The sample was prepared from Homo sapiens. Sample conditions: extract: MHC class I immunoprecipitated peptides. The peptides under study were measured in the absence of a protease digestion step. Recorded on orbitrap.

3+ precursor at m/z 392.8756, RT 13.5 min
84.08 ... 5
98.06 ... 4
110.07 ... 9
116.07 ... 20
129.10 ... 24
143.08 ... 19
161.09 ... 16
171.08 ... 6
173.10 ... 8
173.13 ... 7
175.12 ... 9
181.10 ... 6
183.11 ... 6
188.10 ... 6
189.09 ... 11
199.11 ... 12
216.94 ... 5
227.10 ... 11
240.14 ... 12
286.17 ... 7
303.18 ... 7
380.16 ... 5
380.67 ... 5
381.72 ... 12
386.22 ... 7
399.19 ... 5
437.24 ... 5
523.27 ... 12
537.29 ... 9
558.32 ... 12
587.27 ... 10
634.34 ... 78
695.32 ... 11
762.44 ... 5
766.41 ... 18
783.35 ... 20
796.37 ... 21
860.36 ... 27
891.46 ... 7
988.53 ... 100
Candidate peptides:
1. STPEKPPHQR: almost certain, 99%
Molecular formula: C50H81N17O16
Monoisotopic mass: 1175.6047 Da
Precursor error: +0.2 ppm
Cleavages seen: 6 of 9
Protein: Hamartin (TSC1, Q92574)
Location: 1046-1055
Organism: Homo sapiens
Neutral mass: 1175.605 Da
Residues the ladder does not order: S1-T2, P3-E4, P7-H8
Annotation: 175.12 -> y1, 303.18 -> y2, 537.29 -> y4, 634.34 -> y5, 762.44 -> y6, 381.72 -> y6++, 988.53 -> y8, 189.09 -> b2, 437.24 -> y7-H2O++, 171.08 -> b2-H2O, 161.09 -> a2, 181.10 -> int(TP-H2O), 199.11 -> int(TP), 227.10 -> int(PE), 84.08 -> imm. K-NH3, 110.07 -> imm. H